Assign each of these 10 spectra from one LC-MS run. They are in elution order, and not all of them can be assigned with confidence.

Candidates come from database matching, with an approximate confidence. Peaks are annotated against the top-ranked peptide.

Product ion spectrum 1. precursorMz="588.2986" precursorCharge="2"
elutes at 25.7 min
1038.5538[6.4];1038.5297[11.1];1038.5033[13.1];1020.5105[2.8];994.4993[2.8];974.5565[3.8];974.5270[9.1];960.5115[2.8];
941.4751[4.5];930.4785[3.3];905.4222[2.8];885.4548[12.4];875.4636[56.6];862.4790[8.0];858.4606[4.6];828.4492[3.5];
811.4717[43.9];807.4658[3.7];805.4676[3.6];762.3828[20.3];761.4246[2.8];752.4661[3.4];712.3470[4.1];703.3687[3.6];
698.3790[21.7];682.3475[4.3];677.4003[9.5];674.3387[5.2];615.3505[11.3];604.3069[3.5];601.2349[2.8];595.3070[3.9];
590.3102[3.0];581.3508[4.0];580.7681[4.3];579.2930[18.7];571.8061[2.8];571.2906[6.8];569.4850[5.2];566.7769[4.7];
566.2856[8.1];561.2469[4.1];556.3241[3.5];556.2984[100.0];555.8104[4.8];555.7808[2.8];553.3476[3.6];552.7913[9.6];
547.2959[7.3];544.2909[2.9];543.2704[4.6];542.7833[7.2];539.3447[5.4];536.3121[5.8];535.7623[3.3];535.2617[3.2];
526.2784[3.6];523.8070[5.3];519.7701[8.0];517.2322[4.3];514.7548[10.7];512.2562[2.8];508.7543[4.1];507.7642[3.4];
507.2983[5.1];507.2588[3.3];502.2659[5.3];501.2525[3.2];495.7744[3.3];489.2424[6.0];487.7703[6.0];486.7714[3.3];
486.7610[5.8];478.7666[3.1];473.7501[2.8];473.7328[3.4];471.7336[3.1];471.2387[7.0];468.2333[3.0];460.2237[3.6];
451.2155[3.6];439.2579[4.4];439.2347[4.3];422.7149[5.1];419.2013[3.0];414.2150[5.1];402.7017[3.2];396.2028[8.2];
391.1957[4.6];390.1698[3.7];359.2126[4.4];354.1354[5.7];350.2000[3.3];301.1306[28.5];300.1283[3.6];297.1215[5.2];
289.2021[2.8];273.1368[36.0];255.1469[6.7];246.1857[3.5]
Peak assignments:
prec-CH4SO++ 556.30
y7+ 875.46
y7-CH4SO+ 811.47
a2+ 273.14
b2+ 301.13
y6+ 762.38
prec-H2O++ 579.29
y5+ 615.35
y8+ 1038.53
b3-H2O+ 396.20
y8++ 519.77
y2-NH3+ 255.15
y8-CH4SO++ 487.77
y4+ 502.27
b5+ 674.34
b3+ 414.22
b4+ 561.25
internal M[+15.9949]LQ[+0.9840] 390.17
y8-H2O+ 1020.51
Leading candidate: HYLM[+15.9949]LQ[+0.9840]TPR [very likely, 95%]
Molecular formula: C52H82N14O15S | Bonds covered: 5 of 8

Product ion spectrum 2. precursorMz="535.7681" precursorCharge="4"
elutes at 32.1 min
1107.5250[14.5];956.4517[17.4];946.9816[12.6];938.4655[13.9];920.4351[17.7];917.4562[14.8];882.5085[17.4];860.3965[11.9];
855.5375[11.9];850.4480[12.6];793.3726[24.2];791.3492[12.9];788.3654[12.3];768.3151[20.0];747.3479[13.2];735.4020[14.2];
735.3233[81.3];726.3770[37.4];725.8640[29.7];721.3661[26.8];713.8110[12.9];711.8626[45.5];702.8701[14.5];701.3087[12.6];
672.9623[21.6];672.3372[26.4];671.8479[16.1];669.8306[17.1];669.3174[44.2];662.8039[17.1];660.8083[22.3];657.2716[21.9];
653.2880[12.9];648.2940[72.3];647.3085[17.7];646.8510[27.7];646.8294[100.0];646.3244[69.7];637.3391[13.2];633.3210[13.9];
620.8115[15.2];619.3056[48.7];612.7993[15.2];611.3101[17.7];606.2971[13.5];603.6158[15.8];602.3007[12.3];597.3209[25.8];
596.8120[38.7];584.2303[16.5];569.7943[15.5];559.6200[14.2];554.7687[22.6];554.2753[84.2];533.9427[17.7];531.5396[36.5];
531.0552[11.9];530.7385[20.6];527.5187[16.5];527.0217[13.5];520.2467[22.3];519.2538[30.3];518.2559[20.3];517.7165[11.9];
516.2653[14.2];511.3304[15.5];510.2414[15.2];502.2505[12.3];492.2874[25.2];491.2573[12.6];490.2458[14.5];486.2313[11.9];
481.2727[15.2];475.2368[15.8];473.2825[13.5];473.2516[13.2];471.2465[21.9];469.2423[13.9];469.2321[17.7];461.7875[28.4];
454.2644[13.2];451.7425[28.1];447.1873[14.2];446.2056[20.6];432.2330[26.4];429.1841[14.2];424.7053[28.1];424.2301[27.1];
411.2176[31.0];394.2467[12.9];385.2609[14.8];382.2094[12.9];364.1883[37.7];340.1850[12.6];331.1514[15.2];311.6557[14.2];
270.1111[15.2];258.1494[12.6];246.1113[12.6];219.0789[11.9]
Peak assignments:
y6+ 619.31
b11++ 669.32
b12++ 725.86
y7-H2O+ 672.34
b11-NH3++ 660.81
b3+ 446.21
y5+ 518.26
b8++ 510.24
y9+ 917.46
b3-NH3+ 429.18
b15-NH3++ 860.40
Leading candidate: KW[+15.9949]DPYKQGFGNIATNAEGK [long shot, 30%] or another sequence or form [likely, 70%]

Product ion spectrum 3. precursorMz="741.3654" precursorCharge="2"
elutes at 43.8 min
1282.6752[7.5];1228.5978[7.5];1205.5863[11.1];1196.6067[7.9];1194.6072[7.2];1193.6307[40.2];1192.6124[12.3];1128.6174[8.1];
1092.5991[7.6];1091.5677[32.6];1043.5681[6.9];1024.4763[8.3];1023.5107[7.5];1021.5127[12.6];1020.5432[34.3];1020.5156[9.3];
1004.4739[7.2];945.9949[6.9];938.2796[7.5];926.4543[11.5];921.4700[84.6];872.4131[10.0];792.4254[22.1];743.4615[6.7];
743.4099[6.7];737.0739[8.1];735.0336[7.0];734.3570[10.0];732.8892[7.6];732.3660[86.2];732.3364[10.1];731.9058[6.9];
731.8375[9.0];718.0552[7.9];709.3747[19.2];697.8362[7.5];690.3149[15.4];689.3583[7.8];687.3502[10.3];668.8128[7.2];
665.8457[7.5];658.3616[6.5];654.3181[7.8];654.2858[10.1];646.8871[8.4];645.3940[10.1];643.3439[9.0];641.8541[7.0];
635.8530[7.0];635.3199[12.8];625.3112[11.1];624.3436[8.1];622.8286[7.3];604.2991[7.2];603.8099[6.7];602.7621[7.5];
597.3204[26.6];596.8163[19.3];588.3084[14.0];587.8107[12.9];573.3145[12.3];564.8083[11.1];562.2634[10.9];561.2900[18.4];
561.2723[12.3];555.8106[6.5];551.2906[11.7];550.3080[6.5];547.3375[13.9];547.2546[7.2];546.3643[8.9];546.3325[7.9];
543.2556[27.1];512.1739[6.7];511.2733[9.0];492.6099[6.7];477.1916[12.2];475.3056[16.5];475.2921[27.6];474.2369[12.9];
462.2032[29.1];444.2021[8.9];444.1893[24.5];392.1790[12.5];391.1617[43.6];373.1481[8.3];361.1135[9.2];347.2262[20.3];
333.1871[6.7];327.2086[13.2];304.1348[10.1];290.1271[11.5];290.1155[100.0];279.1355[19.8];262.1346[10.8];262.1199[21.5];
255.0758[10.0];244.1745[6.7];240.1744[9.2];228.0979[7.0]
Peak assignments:
b2+ 290.12
prec-H2O++ 732.37
y8+ 921.47
b3+ 391.16
y9+ 1020.54
y10+ 1091.57
b4+ 462.20
y4+ 475.29
b5-H2O+ 543.26
y11++ isotope 597.32
b4-H2O+ 444.19
y7+ 792.43
a2+ 262.12
y3+ 347.23
y11++ 596.82
prec-CH4SO++ 709.37
b6+ 690.31
y11-NH3++ 588.31
internal W[+15.9949]TAV 474.24
y11-H2O++ 587.81
b5+ 561.27
y11+ 1192.61
y6+ 645.39
b8-CH4SO+ 872.41
b3-H2O+ 373.15
y5+ 546.33
Leading candidate: SW[+15.9949]TAVEM[+15.9949]VAQISK [likely, 75%] or another sequence or form [long shot, 25%]

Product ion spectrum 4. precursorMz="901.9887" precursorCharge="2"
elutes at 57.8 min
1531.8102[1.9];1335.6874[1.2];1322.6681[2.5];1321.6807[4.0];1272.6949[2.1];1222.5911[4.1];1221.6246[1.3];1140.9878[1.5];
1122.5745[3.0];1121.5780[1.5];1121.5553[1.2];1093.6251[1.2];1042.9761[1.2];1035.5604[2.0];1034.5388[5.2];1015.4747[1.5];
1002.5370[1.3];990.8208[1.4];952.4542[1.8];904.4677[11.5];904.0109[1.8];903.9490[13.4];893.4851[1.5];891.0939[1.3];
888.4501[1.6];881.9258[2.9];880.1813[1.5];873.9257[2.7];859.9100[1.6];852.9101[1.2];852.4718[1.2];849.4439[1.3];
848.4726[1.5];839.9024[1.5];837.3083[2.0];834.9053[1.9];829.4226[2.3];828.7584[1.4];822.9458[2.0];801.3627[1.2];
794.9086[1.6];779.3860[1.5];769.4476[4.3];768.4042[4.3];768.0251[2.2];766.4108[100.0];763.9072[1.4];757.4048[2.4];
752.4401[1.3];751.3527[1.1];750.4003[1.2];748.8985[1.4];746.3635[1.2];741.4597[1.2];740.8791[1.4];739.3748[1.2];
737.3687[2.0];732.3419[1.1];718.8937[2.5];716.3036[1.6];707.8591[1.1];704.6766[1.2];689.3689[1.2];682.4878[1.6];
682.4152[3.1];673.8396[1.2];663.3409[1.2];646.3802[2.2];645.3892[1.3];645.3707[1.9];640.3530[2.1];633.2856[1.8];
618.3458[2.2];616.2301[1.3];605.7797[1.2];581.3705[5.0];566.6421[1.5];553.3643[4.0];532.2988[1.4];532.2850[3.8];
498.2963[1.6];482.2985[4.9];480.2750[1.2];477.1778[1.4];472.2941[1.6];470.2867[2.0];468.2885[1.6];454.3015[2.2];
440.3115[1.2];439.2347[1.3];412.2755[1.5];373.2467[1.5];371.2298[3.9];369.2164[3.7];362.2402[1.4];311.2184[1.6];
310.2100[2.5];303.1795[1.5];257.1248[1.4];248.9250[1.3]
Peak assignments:
y13++ 766.41
y8+ 1034.54
b6+ 581.37
b5+ 482.30
b8+ 769.45
y10+ 1222.59
y11+ 1321.68
y4+ 532.29
b4+ 369.22
b7+ 682.42
internal PIV 310.21
y13-H2O++ 757.40
a5+ 454.30
y14++ 822.95
y5+ 645.37
y13+ 1531.81
internal PIVTS 498.30
b9-H2O+ 848.47
prec-NH3++ 893.49
y9+ 1121.56
Leading candidate: TGIPIVTSPYQ[+0.9840]IHFTK [very likely, 95%]
Molecular formula: C85H131N19O24 | Bonds covered: 9 of 15

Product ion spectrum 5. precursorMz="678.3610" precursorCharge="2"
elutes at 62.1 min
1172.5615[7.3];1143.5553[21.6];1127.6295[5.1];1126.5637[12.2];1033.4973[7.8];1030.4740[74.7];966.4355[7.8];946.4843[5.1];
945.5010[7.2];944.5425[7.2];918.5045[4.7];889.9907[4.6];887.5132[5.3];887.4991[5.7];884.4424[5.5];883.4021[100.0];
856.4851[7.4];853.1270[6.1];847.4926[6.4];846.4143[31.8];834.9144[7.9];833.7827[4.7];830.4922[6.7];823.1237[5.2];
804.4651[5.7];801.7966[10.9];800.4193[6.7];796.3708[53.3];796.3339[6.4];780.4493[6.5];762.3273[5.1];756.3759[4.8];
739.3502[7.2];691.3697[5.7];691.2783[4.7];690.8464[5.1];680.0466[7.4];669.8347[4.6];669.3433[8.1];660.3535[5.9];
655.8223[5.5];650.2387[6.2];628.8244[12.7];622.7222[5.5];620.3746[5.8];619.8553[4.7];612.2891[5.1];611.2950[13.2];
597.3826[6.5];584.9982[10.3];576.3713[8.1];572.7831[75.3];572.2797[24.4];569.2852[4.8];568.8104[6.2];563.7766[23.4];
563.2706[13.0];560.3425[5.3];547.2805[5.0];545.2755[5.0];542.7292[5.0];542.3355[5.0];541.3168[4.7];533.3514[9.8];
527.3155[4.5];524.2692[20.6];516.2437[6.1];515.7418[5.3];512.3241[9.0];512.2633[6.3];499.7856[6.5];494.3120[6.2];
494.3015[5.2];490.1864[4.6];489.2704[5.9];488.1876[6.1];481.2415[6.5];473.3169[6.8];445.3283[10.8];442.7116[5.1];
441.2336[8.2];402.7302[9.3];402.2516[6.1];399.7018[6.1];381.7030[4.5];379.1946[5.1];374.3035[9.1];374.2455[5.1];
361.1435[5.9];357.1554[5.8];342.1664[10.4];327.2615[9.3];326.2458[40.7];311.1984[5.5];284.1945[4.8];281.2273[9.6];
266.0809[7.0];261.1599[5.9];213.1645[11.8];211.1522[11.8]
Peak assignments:
y7+ 883.40
y8+ 1030.47
y6+ 796.37
b3+ 326.25
y9++ 572.28
y9-NH3++ 563.78
y9+ 1143.56
y3+ 524.27
y4+ 611.30
y9-H2O++ 563.27
y10++ 628.82
prec-H2O++ 669.34
y5+ 739.35
b4+ 473.32
y8++ isotope 516.24
internal LF 261.16
y8++ 515.74
b5+ 560.34
internal LLF 374.25
b5-H2O+ 542.34
prec-NH3++ 669.83
Leading candidate: VLLFSGQSFW[+15.9949]R [likely, 70%] or another sequence or form [long shot, 30%]

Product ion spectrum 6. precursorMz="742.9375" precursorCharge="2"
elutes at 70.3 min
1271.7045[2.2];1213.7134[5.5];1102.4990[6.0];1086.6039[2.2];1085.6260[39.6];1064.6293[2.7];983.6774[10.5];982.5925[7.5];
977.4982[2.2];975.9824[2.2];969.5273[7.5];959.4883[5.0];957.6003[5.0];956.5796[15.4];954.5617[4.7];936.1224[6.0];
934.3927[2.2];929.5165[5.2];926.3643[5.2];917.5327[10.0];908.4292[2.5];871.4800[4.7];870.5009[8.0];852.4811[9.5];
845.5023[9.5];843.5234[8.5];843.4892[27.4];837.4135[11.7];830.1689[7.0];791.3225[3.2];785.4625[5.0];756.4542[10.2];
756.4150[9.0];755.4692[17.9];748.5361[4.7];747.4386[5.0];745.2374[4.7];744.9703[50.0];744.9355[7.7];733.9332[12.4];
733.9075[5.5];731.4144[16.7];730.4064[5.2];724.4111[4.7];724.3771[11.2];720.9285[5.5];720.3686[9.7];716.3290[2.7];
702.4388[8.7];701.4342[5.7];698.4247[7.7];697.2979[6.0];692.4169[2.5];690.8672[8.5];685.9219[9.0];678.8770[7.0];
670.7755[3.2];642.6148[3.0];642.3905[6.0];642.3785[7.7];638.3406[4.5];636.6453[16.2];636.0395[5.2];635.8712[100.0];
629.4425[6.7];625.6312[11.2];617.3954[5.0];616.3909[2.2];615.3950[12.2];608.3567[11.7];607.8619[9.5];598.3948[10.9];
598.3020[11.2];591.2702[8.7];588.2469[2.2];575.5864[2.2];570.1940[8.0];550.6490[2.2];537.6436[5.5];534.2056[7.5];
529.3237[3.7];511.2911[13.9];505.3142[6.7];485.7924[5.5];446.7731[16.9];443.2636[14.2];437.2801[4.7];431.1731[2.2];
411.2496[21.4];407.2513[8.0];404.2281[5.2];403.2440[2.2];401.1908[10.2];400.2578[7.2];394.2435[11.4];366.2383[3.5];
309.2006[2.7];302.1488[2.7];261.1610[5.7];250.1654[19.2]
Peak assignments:
y11++ 635.87
y9+ 1085.63
y7+ 843.49
b7+ 755.47
y8+ 956.58
b5-H2O+ 511.29
prec-H2O++ 733.93
b8-H2O+ 852.48
b8+ 870.50
b6+ 642.38
b4+ 400.26
y10+ 1213.71
y6+ 730.41
b10-H2O+ 1064.63
y12++ 692.42
Leading candidate: TIGKEIIDLVLDR [toss-up, 50%] or TIGKELIDLVLDR [toss-up, 50%]
The I/L forms fit the peaks equally well.

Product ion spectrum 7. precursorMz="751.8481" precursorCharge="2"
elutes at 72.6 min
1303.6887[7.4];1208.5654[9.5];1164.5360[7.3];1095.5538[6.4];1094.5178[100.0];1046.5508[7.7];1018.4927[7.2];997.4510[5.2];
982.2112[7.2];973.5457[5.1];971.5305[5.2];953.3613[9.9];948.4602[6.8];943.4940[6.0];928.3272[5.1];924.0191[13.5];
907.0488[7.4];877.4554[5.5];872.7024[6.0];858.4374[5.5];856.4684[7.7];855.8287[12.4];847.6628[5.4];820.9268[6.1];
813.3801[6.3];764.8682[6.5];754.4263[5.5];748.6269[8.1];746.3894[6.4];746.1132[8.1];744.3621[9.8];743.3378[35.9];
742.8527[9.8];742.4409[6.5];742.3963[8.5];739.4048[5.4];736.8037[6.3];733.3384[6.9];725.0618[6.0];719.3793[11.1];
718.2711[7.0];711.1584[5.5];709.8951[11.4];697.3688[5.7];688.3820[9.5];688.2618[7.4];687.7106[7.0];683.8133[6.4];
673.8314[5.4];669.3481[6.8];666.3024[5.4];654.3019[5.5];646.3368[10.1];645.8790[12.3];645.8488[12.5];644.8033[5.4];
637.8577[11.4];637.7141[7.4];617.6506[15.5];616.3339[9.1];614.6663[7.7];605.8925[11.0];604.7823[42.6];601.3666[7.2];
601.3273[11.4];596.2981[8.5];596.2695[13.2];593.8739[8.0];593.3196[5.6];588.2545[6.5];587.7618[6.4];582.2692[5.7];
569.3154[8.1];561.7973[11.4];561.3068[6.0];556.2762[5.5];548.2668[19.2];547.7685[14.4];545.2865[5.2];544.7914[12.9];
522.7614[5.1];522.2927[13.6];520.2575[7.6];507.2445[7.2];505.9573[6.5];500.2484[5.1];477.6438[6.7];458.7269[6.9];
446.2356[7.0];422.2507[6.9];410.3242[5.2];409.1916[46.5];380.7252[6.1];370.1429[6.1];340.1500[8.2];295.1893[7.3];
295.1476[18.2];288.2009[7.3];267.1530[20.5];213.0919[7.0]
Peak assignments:
y9+ 1094.52
b3+ 409.19
y10++ 604.78
prec-NH3++ 743.34
a2+ 267.15
y9++ isotope 548.27
b2+ 295.15
y9++ 547.77
y4+ 522.29
y10-NH3++ 596.27
prec-H2O++ 742.85
y10+ 1208.57
internal PDSW[+15.9949]AD 688.26
y5+ 593.32
y8+ 997.45
Leading candidate: FFNPDSW[+15.9949]ADLFK [long shot, 30%] or another sequence or form [likely, 70%]

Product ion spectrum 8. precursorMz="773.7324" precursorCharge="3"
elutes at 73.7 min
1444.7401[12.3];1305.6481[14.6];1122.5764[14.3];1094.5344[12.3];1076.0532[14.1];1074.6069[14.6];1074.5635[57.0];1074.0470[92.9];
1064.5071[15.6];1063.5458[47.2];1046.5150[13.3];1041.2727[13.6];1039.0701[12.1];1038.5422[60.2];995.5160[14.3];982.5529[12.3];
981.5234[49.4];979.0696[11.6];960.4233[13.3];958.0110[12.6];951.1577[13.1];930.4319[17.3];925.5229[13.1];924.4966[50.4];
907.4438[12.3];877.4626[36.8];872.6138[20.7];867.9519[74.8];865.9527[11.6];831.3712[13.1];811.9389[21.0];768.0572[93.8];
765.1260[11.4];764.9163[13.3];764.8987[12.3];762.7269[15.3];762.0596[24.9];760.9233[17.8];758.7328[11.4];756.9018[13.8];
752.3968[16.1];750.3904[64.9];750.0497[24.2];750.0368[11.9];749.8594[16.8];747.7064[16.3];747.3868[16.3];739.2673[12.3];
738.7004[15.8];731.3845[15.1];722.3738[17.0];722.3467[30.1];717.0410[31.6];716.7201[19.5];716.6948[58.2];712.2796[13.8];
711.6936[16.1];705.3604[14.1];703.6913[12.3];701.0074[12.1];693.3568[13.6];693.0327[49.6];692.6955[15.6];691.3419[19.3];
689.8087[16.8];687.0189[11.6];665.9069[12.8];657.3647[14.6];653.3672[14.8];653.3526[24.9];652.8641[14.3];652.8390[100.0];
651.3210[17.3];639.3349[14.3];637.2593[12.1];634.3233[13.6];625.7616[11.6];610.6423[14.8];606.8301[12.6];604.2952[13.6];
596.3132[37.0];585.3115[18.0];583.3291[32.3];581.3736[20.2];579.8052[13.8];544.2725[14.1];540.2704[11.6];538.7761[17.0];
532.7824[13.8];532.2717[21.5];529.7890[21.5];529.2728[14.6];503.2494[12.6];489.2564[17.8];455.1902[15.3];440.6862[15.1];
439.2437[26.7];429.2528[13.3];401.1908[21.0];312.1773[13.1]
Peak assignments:
prec-NH3+++ 768.06
y18++ 1074.05
y14++ 867.95
y17++ 1038.54
y15++ 924.50
y16++ 981.52
y9+ 1063.55
y10++ 596.31
y7+ 877.46
y5+ 583.33
y7++ 439.24
y9++ 532.27
y17+++ 692.70
b5-NH3+ 455.19
y11++ isotope 653.37
y11++ 652.86
b18-H2O++ 995.52
internal W[+15.9949]LL 429.25
y9-NH3+ 1046.52
y2+ 312.18
Leading candidate: ATANNLDW[+15.9949]LLKGEFFSLAHR [likely, 70%] or another sequence or form [long shot, 30%]

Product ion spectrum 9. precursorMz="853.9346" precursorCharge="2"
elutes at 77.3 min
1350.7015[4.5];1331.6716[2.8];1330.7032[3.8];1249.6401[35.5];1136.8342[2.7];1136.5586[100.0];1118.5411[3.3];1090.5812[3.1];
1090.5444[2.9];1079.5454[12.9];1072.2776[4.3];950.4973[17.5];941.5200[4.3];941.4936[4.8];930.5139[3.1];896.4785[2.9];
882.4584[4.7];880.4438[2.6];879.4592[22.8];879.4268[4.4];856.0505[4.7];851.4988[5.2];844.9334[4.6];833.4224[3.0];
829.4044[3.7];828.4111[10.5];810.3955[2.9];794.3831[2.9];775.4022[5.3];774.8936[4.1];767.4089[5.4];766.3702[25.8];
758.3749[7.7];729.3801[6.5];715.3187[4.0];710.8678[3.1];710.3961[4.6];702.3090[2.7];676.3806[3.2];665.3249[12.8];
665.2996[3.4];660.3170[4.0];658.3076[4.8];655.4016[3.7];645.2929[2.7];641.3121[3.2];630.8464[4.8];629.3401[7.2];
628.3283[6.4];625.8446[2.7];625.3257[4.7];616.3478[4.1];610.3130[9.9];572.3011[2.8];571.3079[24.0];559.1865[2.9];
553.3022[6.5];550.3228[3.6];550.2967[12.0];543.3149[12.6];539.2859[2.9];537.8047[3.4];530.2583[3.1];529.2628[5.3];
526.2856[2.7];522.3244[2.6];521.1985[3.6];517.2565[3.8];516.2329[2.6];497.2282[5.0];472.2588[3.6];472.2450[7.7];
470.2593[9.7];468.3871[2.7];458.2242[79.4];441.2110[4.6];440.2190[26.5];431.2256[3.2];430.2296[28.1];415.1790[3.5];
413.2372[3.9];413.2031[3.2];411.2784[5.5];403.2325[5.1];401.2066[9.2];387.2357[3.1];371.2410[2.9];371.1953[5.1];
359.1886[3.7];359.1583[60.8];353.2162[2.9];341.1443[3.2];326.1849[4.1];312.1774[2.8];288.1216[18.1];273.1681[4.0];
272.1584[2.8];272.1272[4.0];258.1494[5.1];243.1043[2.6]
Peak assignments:
y10+ 1136.56
b5+ 458.22
b4+ 359.16
y11+ 1249.64
a5+ 430.23
b5-H2O+ 440.22
y6+ 766.37
b6+ 571.31
y7+ 879.46
b3+ 288.12
y8+ 950.50
y9+ 1079.55
y5+ 665.32
a6+ 543.31
y4+ 550.30
b9+ 828.41
b7-H2O+ 610.31
b6-H2O+ 553.30
b7+ 628.33
y14++ isotope 775.40
internal AEAV 371.20
y3+ 403.23
b10+ 941.49
y11++ 625.33
prec-H2O++ 844.93
y14++ 774.89
internal EAVL 413.24
y12-H2O+ 1330.70
y10-H2O+ 1118.54
b4-H2O+ 341.14
b9-H2O+ 810.40
y12-NH3+ 1331.67
Leading candidate: SAEAVLGEALTDFS[+27.9949]LR [very likely, 85%] or another sequence or form [long shot, 15%]
Molecular formula: C74H119N19O27 | Bonds covered: 12 of 15

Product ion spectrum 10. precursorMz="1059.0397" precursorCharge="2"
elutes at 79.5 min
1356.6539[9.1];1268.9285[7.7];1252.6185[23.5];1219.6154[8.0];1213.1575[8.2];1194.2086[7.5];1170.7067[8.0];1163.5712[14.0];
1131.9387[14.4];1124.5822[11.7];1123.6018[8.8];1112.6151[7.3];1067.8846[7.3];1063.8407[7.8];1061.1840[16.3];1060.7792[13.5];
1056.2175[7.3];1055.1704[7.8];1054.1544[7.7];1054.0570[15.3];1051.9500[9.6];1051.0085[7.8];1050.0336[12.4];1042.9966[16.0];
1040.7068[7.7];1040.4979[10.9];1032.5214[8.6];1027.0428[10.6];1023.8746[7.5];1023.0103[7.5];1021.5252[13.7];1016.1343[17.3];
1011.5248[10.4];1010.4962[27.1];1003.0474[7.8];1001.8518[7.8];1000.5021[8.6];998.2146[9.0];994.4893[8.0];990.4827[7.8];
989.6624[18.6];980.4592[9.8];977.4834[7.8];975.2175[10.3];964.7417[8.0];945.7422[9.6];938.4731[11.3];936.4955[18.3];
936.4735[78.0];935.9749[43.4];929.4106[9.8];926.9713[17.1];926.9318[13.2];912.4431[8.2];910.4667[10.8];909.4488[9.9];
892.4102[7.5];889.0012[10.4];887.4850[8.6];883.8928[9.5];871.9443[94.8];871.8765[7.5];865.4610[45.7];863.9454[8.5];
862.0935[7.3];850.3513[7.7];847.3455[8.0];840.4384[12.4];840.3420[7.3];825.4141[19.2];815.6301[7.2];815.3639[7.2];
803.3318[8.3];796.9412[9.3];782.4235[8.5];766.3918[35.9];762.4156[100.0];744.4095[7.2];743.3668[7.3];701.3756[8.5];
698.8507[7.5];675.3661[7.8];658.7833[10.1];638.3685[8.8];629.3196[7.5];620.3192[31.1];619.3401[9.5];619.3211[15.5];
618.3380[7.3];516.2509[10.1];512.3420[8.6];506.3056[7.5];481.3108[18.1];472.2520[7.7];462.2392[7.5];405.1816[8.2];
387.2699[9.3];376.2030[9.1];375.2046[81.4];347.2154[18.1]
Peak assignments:
y6+ 762.42
y14++ 871.94
b3+ 375.20
y15++ isotope 936.47
b7+ 865.46
y15++ 935.97
b6+ 766.39
y8+ 1010.50
y10+ 1252.62
y15-H2O++ 926.97
b5+ 619.32
prec-H2O++ 1050.03
prec-CH4SO++ 1027.04
y7+ 909.45
y3+ 387.27
y16-H2O++ 1000.50
b8+ 994.49
b8-NH3+ 977.48
b4+ 472.25
y7-NH3+ 892.41
y6-H2O+ 744.41
Leading candidate: VFQPFFVELTM[+15.9949]PYS[+27.9949]VIR [very likely, 85%] or another sequence or form [long shot, 15%]
Molecular formula: C102H149N21O26S | Bonds covered: 11 of 16

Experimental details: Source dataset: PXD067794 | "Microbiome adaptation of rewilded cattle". The sample comes from Bos taurus. The enzyme used for digestion was trypsin. Acquired on timsTOF Pro.